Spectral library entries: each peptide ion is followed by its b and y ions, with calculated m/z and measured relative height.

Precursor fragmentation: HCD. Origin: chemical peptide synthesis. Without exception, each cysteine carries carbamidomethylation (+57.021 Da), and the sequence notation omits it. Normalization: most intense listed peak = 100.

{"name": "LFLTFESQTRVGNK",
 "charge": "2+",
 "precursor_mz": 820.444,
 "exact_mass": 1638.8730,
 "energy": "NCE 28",
 "ions": [[147.113, 20, "y1"], [261.160, 100, "b2"], [374.244, 20, "b3"], [583.302, 20, "y10^2"], [633.826, 60, "y11^2"], [674.394, 20, "y6"], [690.370, 100, "y12^2"], [763.902, 20, "y13^2"], [802.453, 20, "y7"], [889.485, 60, "y8"], [1018.528, 80, "y9"], [1165.596, 80, "y10"], [1266.644, 60, "y11"], [1379.728, 40, "y12"]]}

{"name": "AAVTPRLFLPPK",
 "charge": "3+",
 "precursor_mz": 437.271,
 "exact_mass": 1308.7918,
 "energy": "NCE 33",
 "ions": [[143.081, 30, "b2"], [147.113, 7, "y1"], [171.113, 6, "y3^2"], [242.150, 4, "b3"], [244.166, 42, "y2"], [341.218, 100, "y3"], [435.782, 2, "y7^2"], [454.302, 3, "y4"], [484.308, 26, "y8^2"], [534.832, 27, "y9^2"], [584.366, 26, "y10^2"], [619.885, 12, "y11^2"], [856.504, 2, "b8"], [870.556, 8, "y7"], [967.609, 9, "y8"], [969.588, 1, "b9"], [1068.656, 2, "y9"]]}

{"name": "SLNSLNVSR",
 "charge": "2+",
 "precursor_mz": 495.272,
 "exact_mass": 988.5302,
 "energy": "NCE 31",
 "ions": [[175.119, 4, "y1"], [201.123, 24, "b2"], [262.151, 8, "y2"], [315.166, 6, "b3"], [361.219, 6, "y3"], [402.198, 2, "b4"], [475.262, 31, "y4"], [588.346, 22, "y5"], [675.378, 40, "y6"], [789.421, 100, "y7"]]}

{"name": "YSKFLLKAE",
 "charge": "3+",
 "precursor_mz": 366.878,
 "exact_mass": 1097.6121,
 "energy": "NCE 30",
 "ions": [[148.060, 33, "y1"], [219.098, 25, "y2"], [230.642, 3, "y4^2"], [251.103, 5, "b2"], [347.193, 100, "y3"], [379.198, 8, "b3"], [424.766, 10, "y7^2"], [460.277, 81, "y4"], [468.282, 24, "y8^2"], [476.287, 12, "b8^2"], [526.266, 23, "b4"], [573.361, 56, "y5"], [639.350, 5, "b5"], [720.429, 55, "y6"]]}

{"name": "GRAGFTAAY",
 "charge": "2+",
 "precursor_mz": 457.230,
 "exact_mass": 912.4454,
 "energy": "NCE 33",
 "ions": [[182.081, 100, "y1"], [214.130, 3, "b2"], [253.118, 24, "y2"], [285.167, 2, "b3"], [295.656, 1, "b6^2"], [331.174, 3, "b7^2"], [342.188, 2, "b4"], [489.257, 5, "b5"], [590.305, 23, "b6"], [661.342, 74, "b7"], [732.379, 43, "b8"]]}

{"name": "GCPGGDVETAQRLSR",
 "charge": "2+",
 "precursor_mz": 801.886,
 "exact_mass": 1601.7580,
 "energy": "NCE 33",
 "ions": [[175.119, 17, "y1"], [218.059, 17, "b2"], [262.151, 8, "y2"], [372.134, 4, "b4"], [375.235, 5, "y3"], [416.243, 11, "y7^2"], [530.299, 89, "y9^2"], [616.323, 3, "y11^2"], [693.360, 100, "y13^2"], [773.376, 8, "y14^2"], [831.480, 8, "y7"], [960.522, 3, "y8"], [1059.591, 4, "y9"], [1228.537, 4, "b12"], [1288.660, 4, "y12"], [1385.713, 6, "y13"], [1428.654, 7, "b14"]]}

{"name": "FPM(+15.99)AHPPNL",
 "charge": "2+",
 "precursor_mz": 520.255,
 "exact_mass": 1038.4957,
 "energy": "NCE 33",
 "ions": [[132.102, 4, "y1"], [245.128, 5, "b2"], [246.145, 4, "y2"], [343.198, 16, "y3"], [392.164, 1, "b3"], [440.250, 100, "y4"], [446.721, 57, "y8^2"], [454.708, 4, "b8^2"], [463.201, 3, "b4"], [577.309, 4, "y5"], [600.260, 16, "b5"], [648.346, 5, "y6"], [697.313, 3, "b6"], [795.382, 14, "y7"], [892.435, 9, "y8"], [908.408, 1, "b8"]]}

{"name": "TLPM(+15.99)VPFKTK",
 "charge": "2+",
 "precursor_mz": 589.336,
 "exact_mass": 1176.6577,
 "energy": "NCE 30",
 "ions": [[147.113, 15, "y1"], [215.139, 8, "b2"], [248.160, 4, "y2"], [433.744, 1, "y7^2"], [482.270, 100, "y8^2"], [538.812, 5, "y9^2"], [620.377, 14, "y5"], [719.445, 5, "y6"], [866.480, 2, "y7"], [963.533, 22, "y8"]]}

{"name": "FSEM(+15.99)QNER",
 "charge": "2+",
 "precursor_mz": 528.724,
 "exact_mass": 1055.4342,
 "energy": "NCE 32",
 "ions": [[175.119, 31, "y1"], [235.108, 48, "b2"], [304.162, 25, "y2"], [347.153, 29, "y5^2"], [411.674, 17, "y6^2"], [418.204, 45, "y3"], [455.190, 29, "y7^2"], [546.263, 85, "y4"], [693.298, 77, "y5"], [822.341, 93, "y6"], [909.373, 100, "y7"]]}

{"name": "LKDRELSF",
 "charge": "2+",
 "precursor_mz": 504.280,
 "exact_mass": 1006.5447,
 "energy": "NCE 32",
 "ions": [[166.086, 62, "y1"], [242.186, 7, "b2"], [253.118, 49, "y2"], [321.682, 6, "b5^2"], [357.213, 3, "b3"], [378.224, 13, "b6^2"], [421.740, 28, "b7^2"], [447.738, 61, "y7^2"], [513.314, 4, "b4"], [642.357, 22, "b5"], [651.346, 16, "y5"], [755.441, 29, "b6"], [766.373, 100, "y6"], [842.473, 15, "b7"], [894.468, 34, "y7"]]}

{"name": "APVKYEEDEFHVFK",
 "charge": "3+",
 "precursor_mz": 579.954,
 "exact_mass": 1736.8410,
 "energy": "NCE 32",
 "ions": [[147.113, 49, "y1"], [169.097, 57, "b2"], [197.128, 26, "y3^2"], [265.658, 13, "y4^2"], [268.166, 14, "b3"], [294.181, 64, "y2"], [339.192, 13, "y5^2"], [393.250, 30, "y3"], [396.261, 6, "b4"], [403.713, 10, "y6^2"], [461.227, 14, "y7^2"], [466.722, 10, "b8^2"], [525.748, 6, "y8^2"], [530.309, 40, "y4"], [559.324, 6, "b5"], [671.801, 23, "y10^2"], [673.307, 34, "b11^2"], [677.377, 34, "y5"], [688.366, 11, "b6"], [722.841, 16, "b12^2"], [735.849, 100, "y11^2"], [785.383, 56, "y12^2"], [796.375, 7, "b13^2"], [806.420, 20, "y6"], [817.409, 7, "b7"], [833.909, 33, "y13^2"], [921.446, 31, "y7"], [932.436, 13, "b8"], [1050.489, 26, "y8"], [1061.479, 16, "b9"], [1179.532, 20, "y9"], [1208.547, 14, "b10"], [1342.595, 36, "y10"], [1470.690, 4, "y11"]]}